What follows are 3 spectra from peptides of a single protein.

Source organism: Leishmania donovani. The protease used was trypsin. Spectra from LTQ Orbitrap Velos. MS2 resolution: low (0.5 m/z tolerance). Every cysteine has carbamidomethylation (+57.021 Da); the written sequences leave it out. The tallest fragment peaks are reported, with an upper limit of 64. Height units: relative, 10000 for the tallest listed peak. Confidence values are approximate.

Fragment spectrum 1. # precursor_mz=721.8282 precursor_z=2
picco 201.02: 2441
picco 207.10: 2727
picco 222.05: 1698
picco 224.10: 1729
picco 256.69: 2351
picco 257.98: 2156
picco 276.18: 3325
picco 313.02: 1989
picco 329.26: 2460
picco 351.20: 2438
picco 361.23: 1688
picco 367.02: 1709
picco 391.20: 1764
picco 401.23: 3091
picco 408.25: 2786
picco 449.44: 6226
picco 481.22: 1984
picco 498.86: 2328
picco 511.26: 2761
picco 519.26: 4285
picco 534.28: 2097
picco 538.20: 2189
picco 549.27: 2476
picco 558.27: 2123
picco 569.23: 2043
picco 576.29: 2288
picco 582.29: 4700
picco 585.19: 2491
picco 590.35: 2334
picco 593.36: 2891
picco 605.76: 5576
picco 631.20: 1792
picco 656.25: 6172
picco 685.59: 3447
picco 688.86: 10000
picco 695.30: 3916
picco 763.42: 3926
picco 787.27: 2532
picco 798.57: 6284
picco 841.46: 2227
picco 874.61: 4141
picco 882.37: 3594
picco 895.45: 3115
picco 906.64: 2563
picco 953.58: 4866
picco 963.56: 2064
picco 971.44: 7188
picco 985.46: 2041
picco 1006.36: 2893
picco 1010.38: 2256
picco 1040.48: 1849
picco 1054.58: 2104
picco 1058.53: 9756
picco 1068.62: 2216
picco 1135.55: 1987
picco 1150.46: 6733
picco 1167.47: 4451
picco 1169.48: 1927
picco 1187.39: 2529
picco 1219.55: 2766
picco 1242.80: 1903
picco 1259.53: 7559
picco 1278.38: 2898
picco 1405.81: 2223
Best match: ALAESAEDHGADEK (confidence 99%)
What each peak is:
* 1058.53 = y10
* 971.44 = y9
* 656.25 = y6
* 1167.47 = b12
* 519.26 = y5
* 276.18 = y2
* 787.27 = b8
* 1187.39 = y11
* 1169.48 = y11-H2O
* 1040.48 = y10-H2O
* 391.20 = y3

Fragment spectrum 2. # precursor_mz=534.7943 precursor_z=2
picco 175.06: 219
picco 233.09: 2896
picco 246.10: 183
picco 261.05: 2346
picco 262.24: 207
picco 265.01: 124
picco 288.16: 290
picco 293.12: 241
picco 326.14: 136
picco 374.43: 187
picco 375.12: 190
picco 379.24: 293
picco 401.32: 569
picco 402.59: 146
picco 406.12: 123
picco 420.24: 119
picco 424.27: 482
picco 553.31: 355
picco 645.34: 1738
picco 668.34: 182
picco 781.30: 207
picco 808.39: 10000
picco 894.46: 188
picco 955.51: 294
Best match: LFYEDLIR (confidence 99%)
What each peak is:
* 808.39 = y6
* 233.09 = a2
* 261.05 = b2
* 645.34 = y5
* 401.32 = y3
* 424.27 = b3
* 553.31 = b4
* 955.51 = y7
* 288.16 = y2
* 175.06 = y1
* 781.30 = b6
* 894.46 = b7
* 668.34 = b5

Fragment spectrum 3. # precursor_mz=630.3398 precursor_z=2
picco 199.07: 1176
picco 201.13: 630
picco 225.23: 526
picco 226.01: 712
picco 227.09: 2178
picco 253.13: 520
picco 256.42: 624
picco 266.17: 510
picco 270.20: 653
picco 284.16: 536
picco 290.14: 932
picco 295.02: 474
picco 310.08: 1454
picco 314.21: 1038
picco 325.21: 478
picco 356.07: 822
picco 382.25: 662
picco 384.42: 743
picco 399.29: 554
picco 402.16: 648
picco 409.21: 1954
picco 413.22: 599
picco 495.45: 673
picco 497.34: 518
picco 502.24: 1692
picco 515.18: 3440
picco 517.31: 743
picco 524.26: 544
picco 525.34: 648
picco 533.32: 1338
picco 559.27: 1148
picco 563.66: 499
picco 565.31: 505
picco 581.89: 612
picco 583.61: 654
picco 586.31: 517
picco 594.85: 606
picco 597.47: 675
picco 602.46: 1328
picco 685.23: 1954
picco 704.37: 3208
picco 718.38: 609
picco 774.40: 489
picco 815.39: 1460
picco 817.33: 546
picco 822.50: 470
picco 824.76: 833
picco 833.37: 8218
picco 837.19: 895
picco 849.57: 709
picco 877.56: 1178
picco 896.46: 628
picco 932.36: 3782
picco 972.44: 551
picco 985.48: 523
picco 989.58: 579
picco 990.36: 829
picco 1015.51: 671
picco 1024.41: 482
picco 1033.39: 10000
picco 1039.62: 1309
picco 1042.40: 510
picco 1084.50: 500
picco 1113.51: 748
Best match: IITVESDHFAK (confidence 99%)
What each peak is:
* 1033.39 = y9
* 833.37 = y7
* 932.36 = y8
* 704.37 = y6
* 227.09 = b2
* 409.21 = b4-H2O
* 502.24 = y4
* 815.39 = y7-H2O
* 310.08 = b3-H2O
* 199.07 = a2
* 1113.51 = b10
* 517.31 = y9^2
* 1015.51 = y9-H2O
* 201.13 = y2-NH3
* 399.29 = a4
* 1042.40 = b9
* 1024.41 = b9-H2O

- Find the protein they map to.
  CCT-beta (CGC20_32745, A0A3S7X0N9).

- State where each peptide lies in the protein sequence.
  ALAESAEDHGADEK (139-152), LFYEDLIR (153-160), IITVESDHFAK (170-180).

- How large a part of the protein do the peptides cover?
  They cover 6% of the protein, 33 of its 529 residues.